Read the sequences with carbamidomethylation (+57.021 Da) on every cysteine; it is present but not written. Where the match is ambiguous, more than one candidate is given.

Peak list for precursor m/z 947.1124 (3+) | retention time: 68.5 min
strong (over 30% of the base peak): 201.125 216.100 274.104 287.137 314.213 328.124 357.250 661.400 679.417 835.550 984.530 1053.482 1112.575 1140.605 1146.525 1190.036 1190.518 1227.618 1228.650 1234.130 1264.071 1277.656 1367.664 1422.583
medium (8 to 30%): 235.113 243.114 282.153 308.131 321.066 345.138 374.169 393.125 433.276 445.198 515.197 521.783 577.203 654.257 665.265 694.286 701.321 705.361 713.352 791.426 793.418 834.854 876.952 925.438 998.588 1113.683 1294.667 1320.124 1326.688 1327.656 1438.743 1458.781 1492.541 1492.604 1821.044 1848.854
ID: SLLFSGEGEAACCMVDNYRPPQPLK
Probability correct: 0.90
Formula: C122H191N33O39S3 | Monoisotopic mass: 2838.3139 Da | Matched intensity: 29% | Cleavages seen: 9 of 24 | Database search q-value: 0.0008
Fragment matches: 201.125 -> b2 | 274.104 -> internal SGE | 314.213 -> b3 | 357.250 -> y3 | 679.417 -> y6 | 998.588 -> y8 | 1053.482 -> y18 2+ | 1146.525 -> y20 2+ | 1190.036 -> y21 2+ | 1320.124 -> y23 2+ | 1367.664 -> y24-H2O 2+ | 1848.854 -> y15

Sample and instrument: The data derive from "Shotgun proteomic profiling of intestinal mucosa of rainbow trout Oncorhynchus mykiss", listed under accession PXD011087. Species of origin: Oncorhynchus mykiss. Sample details: material: posterior intestinal mucosa; treatment: mock exposure (sterile tryptic soya broth); time: 3 days post exposure; extract: FASP tryptic digest. The enzyme used for digestion was trypsin. MS used: TripleTOF 5600.